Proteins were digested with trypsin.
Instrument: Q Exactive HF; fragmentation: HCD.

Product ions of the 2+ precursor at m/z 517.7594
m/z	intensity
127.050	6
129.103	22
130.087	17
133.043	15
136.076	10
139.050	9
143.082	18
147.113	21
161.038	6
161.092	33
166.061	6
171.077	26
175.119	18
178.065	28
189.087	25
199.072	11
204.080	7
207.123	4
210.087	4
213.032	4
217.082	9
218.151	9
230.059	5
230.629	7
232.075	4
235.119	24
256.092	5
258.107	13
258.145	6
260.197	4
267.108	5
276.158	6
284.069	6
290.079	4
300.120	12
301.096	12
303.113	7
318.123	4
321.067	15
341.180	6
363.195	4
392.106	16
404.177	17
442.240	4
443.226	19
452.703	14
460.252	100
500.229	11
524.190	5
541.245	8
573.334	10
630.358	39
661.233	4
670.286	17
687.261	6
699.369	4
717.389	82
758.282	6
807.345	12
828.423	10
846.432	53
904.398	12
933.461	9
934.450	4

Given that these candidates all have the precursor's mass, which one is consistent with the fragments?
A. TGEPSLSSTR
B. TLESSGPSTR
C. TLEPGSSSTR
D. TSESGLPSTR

D, TSESGLPSTR. The number of matched b and y ions is 3 for A, 4 for B, 3 for C and 9 for D.

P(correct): 99%
Peak labels:
- a2, 161.092
- b2-H2O, 171.077
- y1, 175.119
- b2, 189.087
- SE-H2O internal, 199.072
- SE internal, 217.082
- SGL internal, 258.145
- b3-H2O, 300.120
- y3, 363.195
- y4-H2O, 442.240
- y4-NH3, 443.226
- y4, 460.252
- y5, 573.334
- y6, 630.358
- y7, 717.389
- y8-H2O, 828.423
- y8, 846.432
- y9, 933.461
Probable second peptide in the scan: C[+57.0215]C[+57.0215]AAADPHEC[+57.0215]YAK [z=3] - y1 147.113, y2 218.151, b2 321.067, b3 392.106, y4 541.245, y5 670.286, y6 807.345, y7 904.398